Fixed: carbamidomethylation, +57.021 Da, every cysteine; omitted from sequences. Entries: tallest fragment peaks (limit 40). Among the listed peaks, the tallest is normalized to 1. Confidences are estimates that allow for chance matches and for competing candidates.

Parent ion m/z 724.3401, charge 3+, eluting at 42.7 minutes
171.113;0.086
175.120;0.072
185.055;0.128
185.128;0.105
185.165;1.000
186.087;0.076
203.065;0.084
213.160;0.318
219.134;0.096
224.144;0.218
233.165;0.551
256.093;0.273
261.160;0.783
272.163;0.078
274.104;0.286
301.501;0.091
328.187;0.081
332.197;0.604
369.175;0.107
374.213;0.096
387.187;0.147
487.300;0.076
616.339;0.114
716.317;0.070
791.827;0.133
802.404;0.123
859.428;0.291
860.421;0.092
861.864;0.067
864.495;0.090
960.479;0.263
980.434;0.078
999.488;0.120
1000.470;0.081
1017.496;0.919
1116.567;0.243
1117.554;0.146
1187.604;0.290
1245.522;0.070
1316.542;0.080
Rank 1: VLDSAIANAAHNYDHSDASSL (prob. 90%)
Modifications: none | Formula: C91H139N27O35 | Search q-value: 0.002 | Protein match: Large ribosomal subunit protein uL22 (rplV, A0ABY6IHZ5) | Position in protein: 50-70 | Taxon: Streptomyces peucetius | Order taken from the database: V1-L2, S4-A9, H11-D14, H15-S19, S20-L21
Interpreted peaks:
185.165 → a2
213.160 → b2
219.134 → y2
328.187 → b3
1316.542 → y12
716.317 → y7
1245.522 → y11

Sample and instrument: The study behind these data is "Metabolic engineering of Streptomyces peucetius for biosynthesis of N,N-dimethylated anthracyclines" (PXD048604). The origin of the sample is Streptomyces peucetius subsp. caesius. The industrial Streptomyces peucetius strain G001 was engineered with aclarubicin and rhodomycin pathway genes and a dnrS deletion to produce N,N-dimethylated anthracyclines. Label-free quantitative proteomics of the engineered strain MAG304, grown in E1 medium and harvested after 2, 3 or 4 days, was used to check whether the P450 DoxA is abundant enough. The enzyme used for digestion was trypsin. The instrument was Q Exactive HF, and the fragmentation method was HCD.